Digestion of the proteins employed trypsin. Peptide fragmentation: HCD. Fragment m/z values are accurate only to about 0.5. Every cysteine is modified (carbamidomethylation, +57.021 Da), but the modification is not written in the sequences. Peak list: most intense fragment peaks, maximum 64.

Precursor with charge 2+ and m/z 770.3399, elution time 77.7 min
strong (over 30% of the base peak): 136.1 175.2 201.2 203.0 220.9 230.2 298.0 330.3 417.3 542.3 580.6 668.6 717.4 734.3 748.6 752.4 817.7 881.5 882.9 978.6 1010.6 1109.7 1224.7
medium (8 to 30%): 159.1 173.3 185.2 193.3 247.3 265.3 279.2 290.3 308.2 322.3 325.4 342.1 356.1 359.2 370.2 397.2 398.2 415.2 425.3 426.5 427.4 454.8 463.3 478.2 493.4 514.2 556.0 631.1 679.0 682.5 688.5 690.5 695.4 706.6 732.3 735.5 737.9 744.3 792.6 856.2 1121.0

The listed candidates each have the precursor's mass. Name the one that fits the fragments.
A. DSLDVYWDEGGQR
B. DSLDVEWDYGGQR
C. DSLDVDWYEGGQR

Option B: DSLDVEWDYGGQR. How many b and y ions does each candidate match? 6 for A, 9 for B and 6 for C.

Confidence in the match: 99%
Peak labels:
ion	m/z
y(4)	417.3
y(5)	580.6
y(6)	695.4
y(7)	881.5
y(8)	1010.6
y(9)	1109.7
y(10)	1224.7
b(2)	203.0
b(2)-H2O	185.2
y(1) or a(2)	175.2
imm Y	136.1
imm W	159.1